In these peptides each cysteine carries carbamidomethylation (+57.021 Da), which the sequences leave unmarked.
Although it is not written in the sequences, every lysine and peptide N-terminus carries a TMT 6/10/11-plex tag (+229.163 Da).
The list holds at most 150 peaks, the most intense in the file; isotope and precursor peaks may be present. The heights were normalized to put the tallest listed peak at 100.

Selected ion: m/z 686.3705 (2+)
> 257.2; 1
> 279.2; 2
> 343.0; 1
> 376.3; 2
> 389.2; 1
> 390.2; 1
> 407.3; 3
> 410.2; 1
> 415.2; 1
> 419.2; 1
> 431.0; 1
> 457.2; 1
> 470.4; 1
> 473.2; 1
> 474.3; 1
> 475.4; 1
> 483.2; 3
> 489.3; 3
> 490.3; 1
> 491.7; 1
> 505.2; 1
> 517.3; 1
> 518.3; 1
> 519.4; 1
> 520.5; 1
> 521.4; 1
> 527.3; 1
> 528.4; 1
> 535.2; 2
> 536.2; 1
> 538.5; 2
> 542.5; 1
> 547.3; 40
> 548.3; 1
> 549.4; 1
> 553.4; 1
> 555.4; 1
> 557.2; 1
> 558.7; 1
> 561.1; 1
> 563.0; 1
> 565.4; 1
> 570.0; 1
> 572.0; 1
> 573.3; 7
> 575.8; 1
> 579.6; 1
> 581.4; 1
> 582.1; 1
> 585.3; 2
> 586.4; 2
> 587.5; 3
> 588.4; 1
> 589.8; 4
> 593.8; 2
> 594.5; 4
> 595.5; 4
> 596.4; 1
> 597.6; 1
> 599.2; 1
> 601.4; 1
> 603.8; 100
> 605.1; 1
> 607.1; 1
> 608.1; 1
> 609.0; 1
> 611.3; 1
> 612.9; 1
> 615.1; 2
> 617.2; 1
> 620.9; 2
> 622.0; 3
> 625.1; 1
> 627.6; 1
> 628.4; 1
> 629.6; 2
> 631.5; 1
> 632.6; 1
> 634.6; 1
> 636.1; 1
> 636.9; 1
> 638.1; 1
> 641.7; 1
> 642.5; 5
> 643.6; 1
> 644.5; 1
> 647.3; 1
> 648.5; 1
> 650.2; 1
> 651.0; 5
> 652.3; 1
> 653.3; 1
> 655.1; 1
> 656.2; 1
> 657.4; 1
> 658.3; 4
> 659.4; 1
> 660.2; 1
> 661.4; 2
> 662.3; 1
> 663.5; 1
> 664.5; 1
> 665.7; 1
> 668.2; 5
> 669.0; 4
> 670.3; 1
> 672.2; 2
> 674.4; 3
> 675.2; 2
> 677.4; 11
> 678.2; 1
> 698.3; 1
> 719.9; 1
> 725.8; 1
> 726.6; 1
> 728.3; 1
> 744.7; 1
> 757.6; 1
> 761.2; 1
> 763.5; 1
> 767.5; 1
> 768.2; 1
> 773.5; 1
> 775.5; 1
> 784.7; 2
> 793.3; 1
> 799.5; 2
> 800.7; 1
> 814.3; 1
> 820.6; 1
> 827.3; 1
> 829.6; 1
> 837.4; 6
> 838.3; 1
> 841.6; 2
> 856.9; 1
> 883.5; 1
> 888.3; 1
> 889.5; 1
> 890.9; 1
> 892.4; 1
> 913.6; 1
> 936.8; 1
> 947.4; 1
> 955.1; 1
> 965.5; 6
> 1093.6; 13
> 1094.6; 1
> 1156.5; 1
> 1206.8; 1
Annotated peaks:
- 279.2: y(2)
- 407.3: y(3)
- 535.2: y(4)
- 799.5: y(6)
- 573.3: b(3)
- 674.4: b(4)
- 837.4: b(5)
- 965.5: b(6)
- 1093.6: b(7)
- 677.4: prec-H2O++
- 536.2: y(4) isotope
- 838.3: b(5) isotope
- 1094.6: b(7) isotope
Call: TLETYQQLF
Conf.: favoured, 80%
Competing matches: nothing close

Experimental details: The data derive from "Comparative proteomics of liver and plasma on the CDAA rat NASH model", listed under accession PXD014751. The biological source of the sample is Rattus norvegicus. Sample details: strain: Han Wistar (RjHan:WI); time: 12 weeks on diet; diet: CDAA and CSAA animals mixed in one TMT plex. For digestion, trypsin was used. Run on Orbitrap Fusion Lumos, fragmented with CID. Fragment masses are of low resolution, good to about 0.5 m/z.